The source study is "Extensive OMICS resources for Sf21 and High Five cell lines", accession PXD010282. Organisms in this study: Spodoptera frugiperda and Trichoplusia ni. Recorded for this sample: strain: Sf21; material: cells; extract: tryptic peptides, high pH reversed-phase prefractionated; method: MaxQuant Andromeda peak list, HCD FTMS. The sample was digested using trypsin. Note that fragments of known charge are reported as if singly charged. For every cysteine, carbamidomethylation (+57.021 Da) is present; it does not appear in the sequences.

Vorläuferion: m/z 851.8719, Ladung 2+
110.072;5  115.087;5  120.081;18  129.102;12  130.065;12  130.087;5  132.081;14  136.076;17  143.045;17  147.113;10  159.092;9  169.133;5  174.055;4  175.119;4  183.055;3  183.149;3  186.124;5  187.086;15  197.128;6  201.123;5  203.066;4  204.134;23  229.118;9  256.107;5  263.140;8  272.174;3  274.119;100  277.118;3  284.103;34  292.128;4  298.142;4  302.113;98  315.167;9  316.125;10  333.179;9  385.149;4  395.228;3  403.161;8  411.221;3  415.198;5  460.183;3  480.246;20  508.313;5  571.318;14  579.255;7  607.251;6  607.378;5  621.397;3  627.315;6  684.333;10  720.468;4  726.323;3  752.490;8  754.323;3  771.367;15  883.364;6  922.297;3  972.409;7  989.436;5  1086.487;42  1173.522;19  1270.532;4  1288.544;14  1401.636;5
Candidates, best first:
  DWLDSPW(diox)SGFFEGK 0.90
Mods: dioxidation on W7; Calculated monoisotopic mass: 1701.7311 Da; Error: -1.1 ppm; Cleavages seen: 12 of 13
Marked peaks:
147.113	y1
204.134	y2
333.179	y3
480.246	y4
627.315	y5
684.333	y6
771.367	y7
989.436	y8
1086.487	y9
1173.522	y10
1288.544	y11
1401.636	y12
302.113	b2
415.198	b3
129.102	y1-H2O
130.087	y1-NH3
186.124	y2-H2O
315.167	y3-H2O
972.409	y8-NH3
1270.532	y11-H2O
284.103	b2-H2O
274.119	a2
201.123	int LD-CO
203.066	int DS
229.118	int LD
277.118	int FE
292.128	int SGF
385.149	int SPW(diox)-H2O
403.161	int SPW(diox)
460.183	int PW(diox)SG
607.251	int PW(diox)SGF
754.323	int PW(diox)SGFF
120.081	imm. F
159.092	imm. W